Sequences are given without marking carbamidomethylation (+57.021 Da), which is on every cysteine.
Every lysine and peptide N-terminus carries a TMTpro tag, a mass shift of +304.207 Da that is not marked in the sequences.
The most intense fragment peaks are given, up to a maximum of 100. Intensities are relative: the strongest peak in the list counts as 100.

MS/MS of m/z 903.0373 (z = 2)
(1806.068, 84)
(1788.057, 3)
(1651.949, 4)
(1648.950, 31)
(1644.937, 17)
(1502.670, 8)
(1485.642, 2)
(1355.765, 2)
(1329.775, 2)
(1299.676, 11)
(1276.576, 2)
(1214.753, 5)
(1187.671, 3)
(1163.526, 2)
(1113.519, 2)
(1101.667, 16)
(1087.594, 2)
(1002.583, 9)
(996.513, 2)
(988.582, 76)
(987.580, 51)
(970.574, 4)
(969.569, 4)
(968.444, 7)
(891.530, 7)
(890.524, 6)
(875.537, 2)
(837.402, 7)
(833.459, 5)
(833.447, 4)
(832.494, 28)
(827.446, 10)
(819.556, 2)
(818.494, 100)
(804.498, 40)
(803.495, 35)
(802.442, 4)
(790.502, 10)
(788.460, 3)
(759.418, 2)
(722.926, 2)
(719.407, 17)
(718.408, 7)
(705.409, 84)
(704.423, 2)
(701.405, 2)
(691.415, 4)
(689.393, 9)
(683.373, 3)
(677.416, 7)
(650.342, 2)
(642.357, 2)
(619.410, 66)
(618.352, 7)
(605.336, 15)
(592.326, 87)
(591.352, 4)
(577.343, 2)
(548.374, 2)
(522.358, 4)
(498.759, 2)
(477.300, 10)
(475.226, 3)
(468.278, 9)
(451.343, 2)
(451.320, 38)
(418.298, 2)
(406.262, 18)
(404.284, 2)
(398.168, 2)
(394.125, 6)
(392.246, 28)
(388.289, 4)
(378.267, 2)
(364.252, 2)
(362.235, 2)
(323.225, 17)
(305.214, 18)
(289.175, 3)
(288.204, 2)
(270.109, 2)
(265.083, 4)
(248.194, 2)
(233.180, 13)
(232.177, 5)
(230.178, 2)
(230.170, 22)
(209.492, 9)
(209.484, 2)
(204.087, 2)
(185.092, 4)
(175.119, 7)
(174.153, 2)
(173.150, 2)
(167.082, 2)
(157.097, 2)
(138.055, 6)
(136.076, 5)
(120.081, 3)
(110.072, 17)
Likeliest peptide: TADIIPSPSPAK, probability 0.99
Elemental formula: C69[13C]14H139N15[15N]4O24 | Calculated mass: 1804.0591 Da | Backbone bonds with an ion: 10 of 11 | Source protein: Protein CASC3 (CASC3, A0A9F2Q2R6)
Annotation: 451.320 (y1) | 522.358 (y2) | 619.410 (y3) | 803.495 (y5) | 890.524 (y6) | 987.580 (y7) | 406.262 (b1) | 477.300 (b2) | 592.326 (b3) | 705.409 (b4) | 818.494 (b5) | 1002.583 (b7) | 969.569 (y7-H2O) | 378.267 (a1) | 677.416 (a4) | 790.502 (a5) | 157.097 (PS-CO internal) | 167.082 (PS-H2O internal) | 185.092 (PS internal) | 305.214 (cleaved tag) | 970.574 (y7-H2O iso1)

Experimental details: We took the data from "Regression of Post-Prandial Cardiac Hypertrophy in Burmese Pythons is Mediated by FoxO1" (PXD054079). Sample species: Python bivittatus. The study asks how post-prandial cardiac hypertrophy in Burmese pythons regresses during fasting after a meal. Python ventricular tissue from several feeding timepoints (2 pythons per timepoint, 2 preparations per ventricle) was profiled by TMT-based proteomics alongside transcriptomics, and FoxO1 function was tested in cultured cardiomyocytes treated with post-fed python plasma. Protein digestion was performed with trypsin. For these measurements the instrument was Q Exactive HF-X. Fragments with a clear isotope pattern were recalculated as singly charged ions.